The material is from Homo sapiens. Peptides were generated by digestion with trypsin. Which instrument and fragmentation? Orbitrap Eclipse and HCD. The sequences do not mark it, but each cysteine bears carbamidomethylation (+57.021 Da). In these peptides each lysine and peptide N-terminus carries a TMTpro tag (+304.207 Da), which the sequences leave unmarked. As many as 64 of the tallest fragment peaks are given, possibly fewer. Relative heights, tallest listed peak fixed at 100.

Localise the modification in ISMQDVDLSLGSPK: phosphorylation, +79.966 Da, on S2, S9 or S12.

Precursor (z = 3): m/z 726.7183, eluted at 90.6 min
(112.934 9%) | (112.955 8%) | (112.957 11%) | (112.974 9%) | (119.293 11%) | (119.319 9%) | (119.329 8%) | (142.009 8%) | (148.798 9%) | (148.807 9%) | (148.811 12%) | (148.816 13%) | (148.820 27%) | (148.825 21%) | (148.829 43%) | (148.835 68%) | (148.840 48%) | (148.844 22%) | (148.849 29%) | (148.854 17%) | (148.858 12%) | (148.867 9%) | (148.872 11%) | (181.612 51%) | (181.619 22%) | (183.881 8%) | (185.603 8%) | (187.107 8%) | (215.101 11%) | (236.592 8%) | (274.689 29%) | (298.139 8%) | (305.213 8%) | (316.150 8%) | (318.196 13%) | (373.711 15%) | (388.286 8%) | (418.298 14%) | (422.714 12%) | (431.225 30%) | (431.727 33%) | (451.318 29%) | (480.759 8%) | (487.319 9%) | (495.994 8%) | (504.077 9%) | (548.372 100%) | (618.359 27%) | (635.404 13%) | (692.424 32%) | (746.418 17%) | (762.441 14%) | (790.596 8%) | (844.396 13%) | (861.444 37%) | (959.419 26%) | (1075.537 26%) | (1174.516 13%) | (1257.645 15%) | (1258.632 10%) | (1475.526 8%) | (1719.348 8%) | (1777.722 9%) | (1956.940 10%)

The modification must be on S2, not on S9, to fit b4 at 844.396 and b5 at 959.419. Supporting ion data: y4 at 692.424, b4 at 844.396 and b5 at 959.419. Fit: S2, not S12. It is on S2, making the peptide IS[Phospho]MQDVDLSLGSPK.

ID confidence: confident, 99%
Fragment assignments:
y2^2: 274.69
int. DLS-H2O: 298.14
intact tag: 305.21
int. DLS: 316.15
b1: 418.30
y1: 451.32
b2-H3PO4: 487.32
y2: 548.37
b3-H3PO4: 618.36
y3: 635.40
y4: 692.42
b4-H3PO4: 746.42
b4: 844.40
b5-H3PO4: 861.44
b5: 959.42
b7-H3PO4: 1075.54